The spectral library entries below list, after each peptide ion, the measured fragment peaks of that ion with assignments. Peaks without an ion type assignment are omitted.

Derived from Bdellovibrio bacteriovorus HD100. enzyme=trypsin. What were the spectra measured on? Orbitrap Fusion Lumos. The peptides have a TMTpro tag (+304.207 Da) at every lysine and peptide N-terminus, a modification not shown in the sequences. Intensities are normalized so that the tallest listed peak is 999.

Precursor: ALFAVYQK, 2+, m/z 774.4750
261.157   28 [int. LF]
292.128   22 [int. YQ]
305.213   279 [intact tag]
332.196   47 [int. LFA]
348.256   190 [a1]
376.251   770 [b1]
451.319   554 [y1]
461.339   100 [a2]
489.334   682 [b2]
561.363   41 [y2-H2O]
562.349   104 [y2-NH3]
579.377   430 [y2]
608.406   131 [a3]
636.403   686 [b3]
679.443   75 [a4]
707.440   999 [b4]
742.440   844 [y3]
765.955   36 [p-NH3++]
778.512   117 [a5]
806.507   894 [b5]
841.507   382 [y4]
912.545   351 [y5]
941.573   66 [a6]
969.571   367 [b6]
1059.612   272 [y6]
1069.630   28 [a7]
1097.629   174 [b7]
1172.697   205 [y7]
Chance of being right: 99%

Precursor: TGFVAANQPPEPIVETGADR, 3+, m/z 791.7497
175.119   130 [y1]
183.149   67 [int. PI-CO]
186.087   60 [int. AN]
199.107   56 [int. PE-CO]
209.092   27 [int. PE-H2O]
211.144   43 [int. PI]
227.102   117 [int. PE]
243.108   88 [int. NQ]
257.124   55 [int. AAN]
310.211   26 [int. PIV]
314.145   41 [int. ANQ]
324.155   219 [int. PPE]
406.262   97 [b1]
418.204   61 [y4]
439.255   30 [int. EPIV]
463.283   112 [b2]
479.253   161 [y9++]
519.251   188 [y5]
534.291   39 [int. PPEPI]
582.356   126 [a3]
592.298   68 [y11++]
610.351   980 [b3]
633.359   35 [int. PPEPIV]
640.827   823 [y12++]
648.294   160 [y6]
681.426   117 [a4]
709.419   999 [b4]
747.362   231 [y7]
752.466   36 [a5]
780.456   732 [b5]
823.498   28 [a6]
851.493   395 [b6]
860.444   57 [y8]
937.542   37 [a7]
939.488   17 [y9-H2O]
940.476   24 [y9-NH3]
957.498   772 [y9]
965.536   247 [b7]
1065.600   59 [a8]
1068.533   66 [y10-H2O]
1076.568   66 [b8-NH3]
1086.542   109 [y10]
1093.595   215 [b8]
1165.584   42 [y11-H2O]
1183.594   640 [y11]
1262.637   41 [y12-H2O]
1263.626   55 [y12-NH3]
1280.646   854 [y12]
1391.678   59 [y13-NH3]
1408.707   16 [y13]
1522.744   11 [y14]
1523.746   11 [y14 isotope]
Chance of being right: 99%

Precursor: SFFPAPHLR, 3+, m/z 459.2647
120.081   810 [imm F]
141.102   94 [int. PA-CO]
169.097   60 [int. PA]
175.119   120 [y1]
235.119   193 [int. PH]
261.661   250 [y4++]
288.203   97 [y2]
305.214   46 [intact tag]
345.705   49 [y6++]
348.203   46 [int. PHL]
364.251   41 [a1]
392.246   531 [b1]
403.209   27 [int. PAPH]
408.235   86 [y3-NH3]
425.262   158 [y3]
505.287   159 [y4-NH3]
511.320   270 [a2]
521.304   144 [b2-H2O]
522.314   867 [y4]
539.314   999 [b2]
593.351   248 [y5]
658.388   207 [a3]
668.373   13 [b3-H2O]
673.376   55 [y6-NH3]
686.382   631 [b3]
690.404   776 [y6]
783.434   14 [b4]
837.476   14 [y7]
854.473   18 [b5]
984.541   10 [y8]
Chance of being right: 99%

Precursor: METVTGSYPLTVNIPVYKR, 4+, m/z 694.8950
136.075   428 [imm Y]
305.214   90 [intact tag]
483.807   144 [y5++]
535.331   137 [y11+++]
565.295   295 [b2]
597.367   74 [y7++]
646.902   196 [y8++]
648.334   175 [b3-H2O]
666.344   574 [b3]
697.427   468 [y9++]
753.969   241 [y10++]
765.413   446 [b4]
802.494   913 [y11++]
802.996   999 [y11++ isotope]
966.604   441 [y5]
992.506   413 [b7-H2O]
1010.511   199 [b7]
1193.728   102 [y7]
Chance of being right: 99%